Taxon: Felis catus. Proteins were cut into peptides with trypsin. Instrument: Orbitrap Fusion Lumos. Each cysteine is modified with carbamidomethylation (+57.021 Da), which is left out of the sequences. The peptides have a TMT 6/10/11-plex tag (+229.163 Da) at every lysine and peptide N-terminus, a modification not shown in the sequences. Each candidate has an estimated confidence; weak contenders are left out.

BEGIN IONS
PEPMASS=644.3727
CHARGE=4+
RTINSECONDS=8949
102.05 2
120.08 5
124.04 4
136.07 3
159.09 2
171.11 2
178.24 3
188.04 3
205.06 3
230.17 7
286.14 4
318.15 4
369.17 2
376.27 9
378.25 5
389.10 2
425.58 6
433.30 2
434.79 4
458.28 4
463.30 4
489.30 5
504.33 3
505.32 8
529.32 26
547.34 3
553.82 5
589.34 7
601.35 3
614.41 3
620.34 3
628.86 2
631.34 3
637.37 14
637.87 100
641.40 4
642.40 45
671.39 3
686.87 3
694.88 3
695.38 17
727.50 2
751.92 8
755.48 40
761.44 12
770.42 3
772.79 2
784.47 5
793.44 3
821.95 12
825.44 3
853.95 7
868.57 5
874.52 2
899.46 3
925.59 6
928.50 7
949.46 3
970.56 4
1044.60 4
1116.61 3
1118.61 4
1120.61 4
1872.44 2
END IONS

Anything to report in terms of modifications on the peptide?
Yes. Modification list: oxidation on M8.

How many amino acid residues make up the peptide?
Residues: 17.

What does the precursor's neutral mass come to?
2573.462 Da, obtained as 4 × (m/z − 1.00728).

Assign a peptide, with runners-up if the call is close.
1) DLAILLGM(+15.99)LDPAEKDEK (prob. 99%)

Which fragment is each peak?
376.27 is y1 | 505.32 is y2 | 620.34 is y3 | 489.30 is y4^2 | 553.82 is y5^2 | 589.34 is y6^2 | 637.87 is y7^2 | 425.58 is y7^3 | 695.38 is y8^2 | 751.92 is y9^2 | 825.44 is y10^2 | 853.95 is y11^2 | 458.28 is b2 | 529.32 is b3 | 642.40 is b4 | 755.48 is b5 | 868.57 is b6 | 925.59 is b7 | 628.86 is y7-H2O^2 | 686.87 is y8-NH3^2 | 793.44 is y10-CH4SO^2 | 821.95 is y11-CH4SO^2 | 614.41 is a4 | 171.11 is LG internal | 205.06 is GM(+15.99) internal | 318.15 is LGM(+15.99) internal | 770.42 is PAEKD internal | 899.46 is PAEKDE internal | 102.05 is immonium E | 230.17 is whole tag
Probably mixed in: AVFVDLEPTVIDEVR/3 at m/z 644.36, with 547.34 is b3 | 631.34 is y5 | 761.44 is b5 | 874.52 is b6 | 928.50 is y8